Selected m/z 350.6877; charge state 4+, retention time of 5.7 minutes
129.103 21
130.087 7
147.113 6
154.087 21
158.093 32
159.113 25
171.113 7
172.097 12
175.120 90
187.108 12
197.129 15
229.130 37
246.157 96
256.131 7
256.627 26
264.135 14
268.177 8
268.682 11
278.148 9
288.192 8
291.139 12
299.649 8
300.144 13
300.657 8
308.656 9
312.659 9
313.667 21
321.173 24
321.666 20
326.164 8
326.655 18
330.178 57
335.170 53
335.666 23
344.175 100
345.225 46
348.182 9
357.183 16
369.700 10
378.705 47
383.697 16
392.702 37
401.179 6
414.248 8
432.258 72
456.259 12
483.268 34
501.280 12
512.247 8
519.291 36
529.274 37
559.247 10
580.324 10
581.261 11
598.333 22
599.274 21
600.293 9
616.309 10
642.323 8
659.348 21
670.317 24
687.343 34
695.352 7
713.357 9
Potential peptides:
  KREDSAPPSSVAR (99%)
Formula: C57H98N20O21; Theoretical neutral mass: 1398.7215 Da; Backbone bonds with an ion: 10 of 12; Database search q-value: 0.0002; Source protein: GTP-binding protein 4 (GTPBP4, Q9BZE4); Position in protein: 554-566; Precursor neutral mass: 1398.722 Da; Order not fixed by the main ion series: K1-E3
Fragment annotation: y1-NH3 = 158.093, internal SV-CO = 159.113, internal VA = 171.113, y1 = 175.120, internal SV = 187.108, y2-NH3 = 229.130, y2 = 246.157, internal SAP = 256.131, b4-NH3(2+) = 256.627, b2-NH3 = 268.177, b5-H2O(2+) = 299.649, b5-NH3(2+) = 300.144, b5(2+) = 308.656, b6-H2O(2+) = 335.170, b6-NH3(2+) = 335.666, b6(2+) = 344.175, y3 = 345.225, b7-H2O(2+) = 383.697, b7(2+) = 392.702, internal RED = 401.179, b3 = 414.248, y4 = 432.258, y5-H2O = 501.280, b4-NH3 = 512.247, y5 = 519.291, b4 = 529.274, y6-H2O = 598.333, b5-NH3 = 599.274, b5 = 616.309, a6 = 659.348, b6-NH3 = 670.317, b6 = 687.343

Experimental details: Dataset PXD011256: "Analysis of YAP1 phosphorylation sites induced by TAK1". The material is from Homo sapiens. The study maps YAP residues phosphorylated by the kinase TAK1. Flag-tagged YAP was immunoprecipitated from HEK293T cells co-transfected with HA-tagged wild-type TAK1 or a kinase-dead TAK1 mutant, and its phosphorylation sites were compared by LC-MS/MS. Recorded for this sample: strain: HEK293T; material: cells; genotype: Flag-YAP with HA-TAK1 overexpression; extract: anti-Flag immunoprecipitate (YAP). Digest: trypsin. Data were collected with HCD fragmentation on LTQ Orbitrap Elite.